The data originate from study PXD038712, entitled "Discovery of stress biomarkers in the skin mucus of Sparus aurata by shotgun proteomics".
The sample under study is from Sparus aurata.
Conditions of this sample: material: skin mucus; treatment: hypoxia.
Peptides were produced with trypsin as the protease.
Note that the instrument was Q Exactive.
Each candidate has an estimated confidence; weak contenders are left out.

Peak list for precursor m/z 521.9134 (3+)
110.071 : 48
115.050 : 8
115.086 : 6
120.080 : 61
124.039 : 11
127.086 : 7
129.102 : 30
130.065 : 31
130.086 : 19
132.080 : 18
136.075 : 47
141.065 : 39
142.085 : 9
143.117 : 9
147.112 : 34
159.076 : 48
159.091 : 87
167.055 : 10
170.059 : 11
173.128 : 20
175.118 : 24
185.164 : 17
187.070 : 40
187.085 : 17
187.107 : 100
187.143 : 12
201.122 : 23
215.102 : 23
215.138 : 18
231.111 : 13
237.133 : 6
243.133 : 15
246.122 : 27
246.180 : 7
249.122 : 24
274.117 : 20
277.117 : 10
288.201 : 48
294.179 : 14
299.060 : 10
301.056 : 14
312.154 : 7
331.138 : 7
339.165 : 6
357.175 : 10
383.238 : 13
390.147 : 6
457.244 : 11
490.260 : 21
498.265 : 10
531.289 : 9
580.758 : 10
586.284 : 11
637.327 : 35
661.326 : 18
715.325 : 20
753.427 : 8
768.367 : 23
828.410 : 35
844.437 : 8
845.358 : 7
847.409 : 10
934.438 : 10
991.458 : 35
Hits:
1. GELSWGSWYDHVK	0.99
Monoisotopic mass: 1562.7154 Da | Error: +1.9 ppm | Intensity explained: 35% | Protein: Sulfotransferase (SULT1C4, A0A671YMK0) | Precursor neutral mass: 1562.718 Da | Order not shown by the fragments: G1-E2, L3-W5
Ions assigned:
110.071 : 48 <H immonium>
115.050 : 8 <unassigned>
115.086 : 6 <unassigned>
120.080 : 61 <unassigned>
124.039 : 11 <unassigned>
127.086 : 7 <unassigned>
129.102 : 30 <y1-H2O>
130.065 : 31 <unassigned>
130.086 : 19 <y1-NH3>
132.080 : 18 <unassigned>
136.075 : 47 <Y immonium>
141.065 : 39 <unassigned>
142.085 : 9 <unassigned>
143.117 : 9 <unassigned>
147.112 : 34 <y1>
159.076 : 48 <a2>
159.091 : 87 <W immonium>
167.055 : 10 <unassigned>
170.059 : 11 <unassigned>
173.128 : 20 <unassigned>
175.118 : 24 <unassigned>
185.164 : 17 <unassigned>
187.070 : 40 <b2>
187.085 : 17 <unassigned>
187.107 : 100 <unassigned>
187.143 : 12 <unassigned>
201.122 : 23 <unassigned>
215.102 : 23 <unassigned>
215.138 : 18 <unassigned>
231.111 : 13 <unassigned>
237.133 : 6 <unassigned>
243.133 : 15 <unassigned>
246.122 : 27 <unassigned>
246.180 : 7 <y2>
249.122 : 24 <unassigned>
274.117 : 20 <unassigned>
277.117 : 10 <unassigned>
288.201 : 48 <unassigned>
294.179 : 14 <unassigned>
299.060 : 10 <unassigned>
301.056 : 14 <unassigned>
312.154 : 7 <unassigned>
331.138 : 7 <internal-SWG>
339.165 : 6 <unassigned>
357.175 : 10 <unassigned>
383.238 : 13 <y3>
390.147 : 6 <unassigned>
457.244 : 11 <unassigned>
490.260 : 21 <unassigned>
498.265 : 10 <y4>
531.289 : 9 <unassigned>
580.758 : 10 <y9-NH3²⁺>
586.284 : 11 <unassigned>
637.327 : 35 <unassigned>
661.326 : 18 <y5>
715.325 : 20 <unassigned>
753.427 : 8 <unassigned>
768.367 : 23 <unassigned>
828.410 : 35 <unassigned>
844.437 : 8 <unassigned>
845.358 : 7 <unassigned>
847.409 : 10 <y6>
934.438 : 10 <y7>
991.458 : 35 <y8>